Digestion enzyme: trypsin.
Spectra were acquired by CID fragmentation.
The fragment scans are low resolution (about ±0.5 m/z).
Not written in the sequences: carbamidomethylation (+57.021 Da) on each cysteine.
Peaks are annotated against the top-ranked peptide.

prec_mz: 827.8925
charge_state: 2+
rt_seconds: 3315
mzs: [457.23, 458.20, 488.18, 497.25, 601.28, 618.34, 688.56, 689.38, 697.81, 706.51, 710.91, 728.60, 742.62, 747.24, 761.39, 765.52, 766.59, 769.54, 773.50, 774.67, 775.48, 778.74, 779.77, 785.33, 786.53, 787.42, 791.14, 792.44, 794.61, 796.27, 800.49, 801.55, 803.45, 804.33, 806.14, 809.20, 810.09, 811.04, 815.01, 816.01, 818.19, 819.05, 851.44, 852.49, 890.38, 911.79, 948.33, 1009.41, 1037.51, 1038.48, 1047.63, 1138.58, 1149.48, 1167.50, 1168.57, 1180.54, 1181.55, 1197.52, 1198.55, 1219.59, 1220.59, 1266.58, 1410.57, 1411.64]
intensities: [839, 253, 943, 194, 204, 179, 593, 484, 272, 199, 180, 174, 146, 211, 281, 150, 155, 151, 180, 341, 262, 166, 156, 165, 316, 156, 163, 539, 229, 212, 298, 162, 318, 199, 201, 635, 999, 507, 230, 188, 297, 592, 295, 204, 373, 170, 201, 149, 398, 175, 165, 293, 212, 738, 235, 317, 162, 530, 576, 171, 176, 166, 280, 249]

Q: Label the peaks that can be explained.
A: y4 (488.18); y6 (761.39); y7 (890.38); y8 (1037.51); y9 (1138.58); y10 (1266.58); y11++ (697.81); b5 (618.34); b6 (765.52); b9 (1167.50); b9-H2O (1149.48); y5 or b5-NH3 (601.28); parent-H2O++ (819.05); y8 iso1 (1038.48); b9 iso1 (1168.57)

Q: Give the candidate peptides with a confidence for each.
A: IFQQTFECLPDEK
Certainty: very strong

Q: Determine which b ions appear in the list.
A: b5, b6 and b9.

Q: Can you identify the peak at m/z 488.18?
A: m/z 488.18 is identified as y4, representing the last 4 residues (PDEK), charge 1+.